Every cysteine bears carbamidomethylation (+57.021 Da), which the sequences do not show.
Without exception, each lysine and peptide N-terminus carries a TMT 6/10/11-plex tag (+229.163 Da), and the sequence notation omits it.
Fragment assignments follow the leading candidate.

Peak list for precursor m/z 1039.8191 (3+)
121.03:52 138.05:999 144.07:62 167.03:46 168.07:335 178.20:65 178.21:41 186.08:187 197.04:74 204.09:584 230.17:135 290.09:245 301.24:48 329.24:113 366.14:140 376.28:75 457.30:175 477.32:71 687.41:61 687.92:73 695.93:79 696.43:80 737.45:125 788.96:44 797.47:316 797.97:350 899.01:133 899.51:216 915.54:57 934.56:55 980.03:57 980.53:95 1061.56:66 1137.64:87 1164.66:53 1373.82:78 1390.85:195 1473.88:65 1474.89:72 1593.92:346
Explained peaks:
- 138.05: HexNAc fragment
- 144.07: HexNAc fragment
- 168.07: HexNAc-2H2O
- 186.08: HexNAc-H2O
- 204.09: HexNAc
- 230.17: whole tag
- 290.09: NeuGc-H2O
- 301.24: a1+
- 329.24: b1+
- 366.14: HexHexNAc
- 376.28: y1+
- 457.30: b2+
- 477.32: y2+
- 695.93: Y0++
- 696.43: Y0++ iso1
- 899.01: Y2++
- 899.51: Y2++ iso1
- 934.56: y6+
- 980.03: Y3++
- 980.53: Y3++ iso1
- 1390.85: Y0+
- 1593.92: Y1+
Proposed sequence: VQPFN(HexNAc3Hex5NeuGc1)VTK [90%]
Modifications: an N-glycan of composition HexNAc3Hex5NeuGc1 on N5
Formula: C124[13C]8H215N17[15N]2O65
Precursor error: +1.4 ppm
Matched intensity: 72%
Cleavages seen: 4 of 7
Taxon: Mus musculus
Residues the ladder does not order: P3-V6

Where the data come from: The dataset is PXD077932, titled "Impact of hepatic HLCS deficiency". Organism(s): Mus musculus. Experimental condition: run type: fraction series; material: liver; genotype: Hlcs floxed; time: 24 h fasted; tmt mix: eGFP-injected control and iCre-injected Hlcs liver knockout; fraction: 8. Cleavage enzyme: trypsin. Instrument used: Orbitrap Fusion Lumos. Fragmentation used: HCD.